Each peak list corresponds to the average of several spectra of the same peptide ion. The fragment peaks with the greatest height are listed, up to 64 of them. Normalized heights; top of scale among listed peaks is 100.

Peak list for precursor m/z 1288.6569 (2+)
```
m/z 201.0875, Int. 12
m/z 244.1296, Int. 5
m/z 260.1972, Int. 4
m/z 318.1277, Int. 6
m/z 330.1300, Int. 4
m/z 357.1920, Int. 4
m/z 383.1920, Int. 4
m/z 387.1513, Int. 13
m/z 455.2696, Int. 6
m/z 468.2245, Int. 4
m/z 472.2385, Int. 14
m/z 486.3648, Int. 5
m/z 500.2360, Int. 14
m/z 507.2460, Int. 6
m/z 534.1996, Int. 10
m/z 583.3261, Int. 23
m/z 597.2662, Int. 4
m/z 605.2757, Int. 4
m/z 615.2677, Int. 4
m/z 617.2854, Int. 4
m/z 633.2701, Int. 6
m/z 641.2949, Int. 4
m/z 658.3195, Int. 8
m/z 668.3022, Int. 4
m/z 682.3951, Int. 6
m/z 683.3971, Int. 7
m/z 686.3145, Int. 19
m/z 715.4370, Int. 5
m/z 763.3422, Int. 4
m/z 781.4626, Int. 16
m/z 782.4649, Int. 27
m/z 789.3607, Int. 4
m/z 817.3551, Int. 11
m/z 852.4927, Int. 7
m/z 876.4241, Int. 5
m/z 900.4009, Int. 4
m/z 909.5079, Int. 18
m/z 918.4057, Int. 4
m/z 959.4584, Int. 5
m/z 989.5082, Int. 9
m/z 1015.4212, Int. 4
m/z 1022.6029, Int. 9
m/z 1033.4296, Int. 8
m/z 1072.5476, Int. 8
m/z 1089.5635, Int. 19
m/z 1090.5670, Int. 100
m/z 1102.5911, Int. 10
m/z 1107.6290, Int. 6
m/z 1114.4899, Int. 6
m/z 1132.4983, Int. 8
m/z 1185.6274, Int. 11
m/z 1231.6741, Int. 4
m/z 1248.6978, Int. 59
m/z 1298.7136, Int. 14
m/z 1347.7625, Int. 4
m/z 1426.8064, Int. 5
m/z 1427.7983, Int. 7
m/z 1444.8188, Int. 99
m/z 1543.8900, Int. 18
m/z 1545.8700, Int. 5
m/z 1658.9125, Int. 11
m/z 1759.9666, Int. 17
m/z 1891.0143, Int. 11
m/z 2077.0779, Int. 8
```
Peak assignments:
y2: 260.1972
y4: 486.3648
y6: 715.4370
y7: 852.4927
y8: 909.5079
y9: 1022.6029
y11: 1248.6978
y12: 1347.7625
y13: 1444.8188
y14: 1543.8900
y15: 1658.9125
y16: 1759.9666
y17: 1891.0143
y18: 2077.0779
b2: 201.0875
b3: 330.1300
b4: 387.1513
b5: 500.2360
b6: 686.3145
b7: 817.3551
b8: 918.4057
b9: 1033.4296
b10: 1132.4983
y11-NH3: 1231.6741
y13-H2O: 1426.8064
y13-NH3: 1427.7983
b6-H2O: 668.3022
b8-H2O: 900.4009
b9-H2O: 1015.4212
b10-H2O: 1114.4899
a5: 472.2385
a6: 658.3195
a7: 789.3607
internal WM: 318.1277
internal GIW: 357.1920
internal WMTD: 534.1996
Rank 1: AEEGIWMTDVPVPELGHNDLLIK
ID confidence: high
Chemical formula: C116H182N28O36S; Explained intensity: 58%; Protein match: L-threonine 3-dehydrogenase (tdh, P07913); Protein positions: 9-31

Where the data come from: The sample comes from Escherichia coli. MS2 fragmentation method: HCD.